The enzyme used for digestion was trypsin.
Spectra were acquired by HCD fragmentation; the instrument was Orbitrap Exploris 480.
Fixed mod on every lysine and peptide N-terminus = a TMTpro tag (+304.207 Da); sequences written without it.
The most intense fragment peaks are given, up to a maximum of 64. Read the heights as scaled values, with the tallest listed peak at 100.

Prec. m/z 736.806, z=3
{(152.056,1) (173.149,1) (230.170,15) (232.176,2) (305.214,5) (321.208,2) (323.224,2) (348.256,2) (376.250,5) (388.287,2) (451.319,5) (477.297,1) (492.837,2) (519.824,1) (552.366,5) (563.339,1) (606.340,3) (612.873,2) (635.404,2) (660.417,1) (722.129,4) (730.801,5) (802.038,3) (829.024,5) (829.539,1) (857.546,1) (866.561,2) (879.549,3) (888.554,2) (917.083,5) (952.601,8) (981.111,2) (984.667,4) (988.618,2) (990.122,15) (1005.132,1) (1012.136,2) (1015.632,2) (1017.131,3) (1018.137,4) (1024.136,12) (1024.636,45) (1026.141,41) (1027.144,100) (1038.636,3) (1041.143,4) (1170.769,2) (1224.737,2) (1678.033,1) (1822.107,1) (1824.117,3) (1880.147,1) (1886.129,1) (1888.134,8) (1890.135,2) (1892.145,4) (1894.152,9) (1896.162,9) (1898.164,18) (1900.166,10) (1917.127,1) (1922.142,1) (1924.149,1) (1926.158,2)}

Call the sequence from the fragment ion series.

The precursor at m/z 736.806, charge 3+, has a neutral mass of 2207.396 Da.

We read the y series from the C-terminus, starting from water plus a proton (19.018):
y1 451.319: +432.301 = K(+304.21)
y2 552.366: +101.047 = T
y3 984.667: +432.301 = K(+304.21)
y5 1170.769: +186.102 = a gap that fits S + V (order open)
End of the y ladder to MH+: 1037.63 = an unread stretch

b fragments, read from the N-terminus, starting with one proton (1.007):
b1 376.250: +375.243 = A with the terminal +304.21
b2 477.297: +101.047 = T
b3 606.340: +129.043 = E
b4 1038.636: +432.296 = K(+304.21)
b6 1224.737: +186.101 = a gap that fits S + V (order open)
From the last b ion to the whole peptide (MH+ - H2O): 965.66 = an unread stretch

Partial sequence: ATEK<186.101>KTK.

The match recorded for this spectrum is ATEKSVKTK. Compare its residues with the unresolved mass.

- SV: calculated 186.100, observed 186.101
The peptide's calculated mass is 2207.400 Da.

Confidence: 0.99
Annotated peaks: cleaved tag at 305.21 | a1 at 348.26 | b1 at 376.25 | y1 at 451.32 | b2 at 477.30 | y3++ at 492.84 | b4++ at 519.82 | y2 at 552.37 | b5++ at 563.34 | b3 at 606.34 | b6++ at 612.87 | prec-H2O+++ at 730.80 | y6++ at 802.04 | b7++ at 829.02 | y7-H2O++ at 857.55 | y7++ at 866.56 | b8++ at 879.55 | y8++ at 917.08 | y3 at 984.67 | b4 at 1038.64 | y5 at 1170.77 | b6 at 1224.74